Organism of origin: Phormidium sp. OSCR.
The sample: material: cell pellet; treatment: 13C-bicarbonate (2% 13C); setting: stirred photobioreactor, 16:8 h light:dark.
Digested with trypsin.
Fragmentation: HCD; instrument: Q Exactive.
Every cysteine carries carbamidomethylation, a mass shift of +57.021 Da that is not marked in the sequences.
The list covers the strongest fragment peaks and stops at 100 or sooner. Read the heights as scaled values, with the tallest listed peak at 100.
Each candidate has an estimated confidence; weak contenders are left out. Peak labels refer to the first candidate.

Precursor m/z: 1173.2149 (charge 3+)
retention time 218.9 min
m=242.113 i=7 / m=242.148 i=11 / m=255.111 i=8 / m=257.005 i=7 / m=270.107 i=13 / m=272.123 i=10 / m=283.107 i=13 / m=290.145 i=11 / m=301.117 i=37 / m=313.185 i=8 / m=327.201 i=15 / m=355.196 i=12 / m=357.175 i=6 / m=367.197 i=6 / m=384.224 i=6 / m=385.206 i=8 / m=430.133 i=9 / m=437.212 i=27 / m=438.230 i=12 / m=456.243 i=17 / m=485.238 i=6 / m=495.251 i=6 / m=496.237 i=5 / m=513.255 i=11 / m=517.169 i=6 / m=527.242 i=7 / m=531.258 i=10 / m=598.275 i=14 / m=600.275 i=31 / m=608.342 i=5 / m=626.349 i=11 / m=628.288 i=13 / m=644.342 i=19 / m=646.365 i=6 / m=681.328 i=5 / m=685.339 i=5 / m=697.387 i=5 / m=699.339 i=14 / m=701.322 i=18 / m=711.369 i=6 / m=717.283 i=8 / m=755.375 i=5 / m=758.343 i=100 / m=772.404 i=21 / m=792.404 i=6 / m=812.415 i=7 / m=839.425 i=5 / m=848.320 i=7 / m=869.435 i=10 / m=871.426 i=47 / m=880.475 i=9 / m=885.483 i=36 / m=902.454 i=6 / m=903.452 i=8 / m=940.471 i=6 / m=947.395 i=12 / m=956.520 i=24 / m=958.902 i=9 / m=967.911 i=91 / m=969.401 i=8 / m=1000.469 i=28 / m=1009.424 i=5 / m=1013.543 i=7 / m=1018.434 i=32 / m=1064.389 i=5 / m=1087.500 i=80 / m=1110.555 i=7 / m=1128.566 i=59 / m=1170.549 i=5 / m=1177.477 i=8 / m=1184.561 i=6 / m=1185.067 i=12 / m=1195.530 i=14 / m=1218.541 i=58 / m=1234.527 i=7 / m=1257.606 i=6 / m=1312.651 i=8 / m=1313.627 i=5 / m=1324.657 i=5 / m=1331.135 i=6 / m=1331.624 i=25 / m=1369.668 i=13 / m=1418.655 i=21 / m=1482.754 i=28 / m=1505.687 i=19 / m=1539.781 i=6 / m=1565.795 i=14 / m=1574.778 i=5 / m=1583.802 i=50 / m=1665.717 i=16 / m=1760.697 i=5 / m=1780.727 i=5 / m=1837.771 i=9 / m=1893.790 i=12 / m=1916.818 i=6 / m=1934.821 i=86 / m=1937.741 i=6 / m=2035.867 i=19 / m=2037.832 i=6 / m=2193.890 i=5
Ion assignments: {"y2": 290.145, "y3": 437.212, "y4": 600.275, "y5": 701.322, "y6": 758.343, "y7": 871.426, "y8": 1000.469, "y9": 1087.500, "y10": 1218.541, "y11": 1331.624, "y12": 1418.655, "y13": 1505.687, "y14": 1665.717, "y16": 1837.771, "y17": 1934.821, "y17++": 967.911, "y18": 2035.867, "y18++": 1018.434, "y22++": 1195.530, "b5": 531.258, "b6": 644.342, "b7": 772.404, "b8": 885.483, "b9": 956.520, "b10": 1013.543, "b11": 1128.566, "b13": 1312.651, "b14": 1369.668, "b14++": 685.339, "b15": 1482.754, "b16": 1583.802, "b16++": 792.404, "b18++": 869.435, "y17-H2O": 1916.818, "y17-H2O++": 958.902, "y18-H2O++": 1009.424, "b7-NH3": 755.375, "b11-H2O": 1110.555, "b16-H2O": 1565.795, "int(PSG)": 242.113, "int(LQ)": 242.148, "int(GDP)": 270.107, "int(EAA)": 272.123, "int(ALQ)": 313.185, "int(PSGI)": 355.196, "int(IAGD)": 357.175, "int(AALQ)": 384.224, "int(EAAL)": 385.206, "int(PSGIT)": 456.243, "int(PGDCS)": 517.169}
Candidates:
1. MKEAALQIAGDPSGITPGDCSSLMSEIGTYFDR [very high, 99%]
Formula: C149H237N39O53S3; Calculated monoisotopic mass: 3516.6211 Da; Share of listed intensity explained: 74%; Backbone bonds with an ion: 26 of 32; Residues whose order the peaks leave open: M1-A5, P12-S13, D32-R33